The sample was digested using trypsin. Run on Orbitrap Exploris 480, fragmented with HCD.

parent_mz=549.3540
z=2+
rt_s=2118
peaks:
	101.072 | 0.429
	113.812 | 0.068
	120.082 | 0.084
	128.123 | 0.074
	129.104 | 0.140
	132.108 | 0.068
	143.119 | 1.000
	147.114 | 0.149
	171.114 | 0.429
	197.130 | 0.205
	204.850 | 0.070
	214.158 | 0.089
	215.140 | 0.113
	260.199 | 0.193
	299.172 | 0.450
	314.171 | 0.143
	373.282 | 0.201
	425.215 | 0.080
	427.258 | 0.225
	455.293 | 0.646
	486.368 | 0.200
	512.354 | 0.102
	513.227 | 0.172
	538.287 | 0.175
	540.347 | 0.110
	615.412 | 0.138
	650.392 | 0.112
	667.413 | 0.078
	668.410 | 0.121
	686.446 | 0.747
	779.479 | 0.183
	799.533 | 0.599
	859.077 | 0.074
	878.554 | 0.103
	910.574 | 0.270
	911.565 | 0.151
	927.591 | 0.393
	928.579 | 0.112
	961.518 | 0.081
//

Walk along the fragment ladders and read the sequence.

Given a precursor m/z of 549.3540 and a charge of 2+, the neutral mass equals 1096.693 Da.

From the C-terminus, the y series, with water plus one proton (19.018) as its origin:
y1 147.114: +128.096 = K
y2 260.199: +113.085 = L/I
y3 373.282: +113.083 = L/I
y4 486.368: +113.086 = L/I
y5 615.412: +129.044 = E
y6 686.446: +71.034 = A
y7 799.533: +113.087 = L/I
y8 927.591: +128.058 = Q
MH+ - last y ion: 170.11 = maybe A + V, or G + L/I; order not shown

Take a proton (1.007) as the start and read the b series from the N-terminus:
b2 171.114: +170.107 = maybe A + V, or G + L/I; order not shown
b3 299.172: +128.058 = Q

These steps get as far as [gap 170.107]QLAELLLK, leaving the gaps open. I and L are not distinguished.

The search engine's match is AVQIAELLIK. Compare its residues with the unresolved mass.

170.107: AV, 170.106 by calculation
Total: 1096.686 Da calculated, 1096.693 Da from the precursor.

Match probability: 0.99
Identified fragments:
  101.072 imm Q
  129.104 y1-H2O+
  143.119 a2+
  147.114 y1+
  171.114 b2+
  260.199 y2+
  299.172 b3+
  314.171 internal IAE
  373.282 y3+
  427.258 internal IAEL
  455.293 y8-H2O++
  486.368 y4+
  540.347 p-H2O++
  615.412 y5+
  686.446 y6+
  799.533 y7+
  910.574 y8-NH3+
  927.591 y8+